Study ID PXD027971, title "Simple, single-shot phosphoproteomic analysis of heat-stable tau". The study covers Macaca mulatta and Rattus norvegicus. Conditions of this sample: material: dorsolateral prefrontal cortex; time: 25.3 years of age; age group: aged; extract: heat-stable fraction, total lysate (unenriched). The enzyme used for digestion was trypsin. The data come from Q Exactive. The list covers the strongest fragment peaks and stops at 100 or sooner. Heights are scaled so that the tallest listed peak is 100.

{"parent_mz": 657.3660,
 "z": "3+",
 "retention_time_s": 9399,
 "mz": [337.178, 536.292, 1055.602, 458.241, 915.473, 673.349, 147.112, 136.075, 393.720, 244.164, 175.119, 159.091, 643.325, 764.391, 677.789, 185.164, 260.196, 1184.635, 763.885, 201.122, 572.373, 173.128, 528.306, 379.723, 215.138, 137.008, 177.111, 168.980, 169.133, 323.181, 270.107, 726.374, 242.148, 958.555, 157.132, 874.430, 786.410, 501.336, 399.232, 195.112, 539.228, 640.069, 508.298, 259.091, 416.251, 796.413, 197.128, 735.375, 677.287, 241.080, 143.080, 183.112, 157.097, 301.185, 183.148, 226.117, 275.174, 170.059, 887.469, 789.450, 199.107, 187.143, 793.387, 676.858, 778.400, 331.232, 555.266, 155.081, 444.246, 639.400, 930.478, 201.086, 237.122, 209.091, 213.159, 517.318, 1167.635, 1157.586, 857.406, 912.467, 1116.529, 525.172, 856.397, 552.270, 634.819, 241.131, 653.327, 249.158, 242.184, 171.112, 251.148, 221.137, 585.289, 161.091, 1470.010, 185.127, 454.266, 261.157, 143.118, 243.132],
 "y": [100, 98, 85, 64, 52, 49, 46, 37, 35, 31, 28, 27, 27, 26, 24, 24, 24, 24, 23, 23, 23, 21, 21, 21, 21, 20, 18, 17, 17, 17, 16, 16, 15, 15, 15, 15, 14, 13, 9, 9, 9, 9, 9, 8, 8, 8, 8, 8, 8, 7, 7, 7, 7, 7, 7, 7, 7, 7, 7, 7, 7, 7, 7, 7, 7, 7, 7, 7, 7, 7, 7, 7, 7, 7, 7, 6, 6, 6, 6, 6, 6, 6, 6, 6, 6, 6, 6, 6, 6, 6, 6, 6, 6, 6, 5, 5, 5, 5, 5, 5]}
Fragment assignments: 147.11 -> y1, 260.20 -> y2, 331.23 -> y3, 501.34 -> y5, 572.37 -> y6, 958.56 -> y10, 1055.60 -> y11, 528.31 -> y11 2+, 1184.64 -> y12, 399.23 -> b3, 536.29 -> b4, 673.35 -> b5, 337.18 -> b5 2+, 393.72 -> b6 2+, 915.47 -> b7, 458.24 -> b7 2+, 735.38 -> b13 2+, 763.89 -> b14 2+, 242.18 -> y2-H2O, 726.37 -> b13-H2O 2+, 508.30 -> a4, 143.12 -> int(GL-CO), 155.08 -> int(PG), 157.13 -> int(LA-CO), 171.11 -> int(GL), 185.13 -> int(LA), 187.14 -> int(TL-CO), 197.13 -> int(TL-H2O), 215.14 -> int(TL), 242.15 -> int(LAG), 243.13 -> int(LE), 251.15 -> int(HL), 270.11 -> int(PGD), 764.39 -> b14 2+ 13C
Putative peptide: RLEHHLEPGDTLAGLALK
ID confidence: secure
Also possible: none in contention
Monoisotopic mass: 1969.0745 Da | Error: +0.8 ppm | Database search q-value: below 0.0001 | Measured neutral mass: 1969.076 Da | Residues the ladder does not order: R1-E3, G9-L12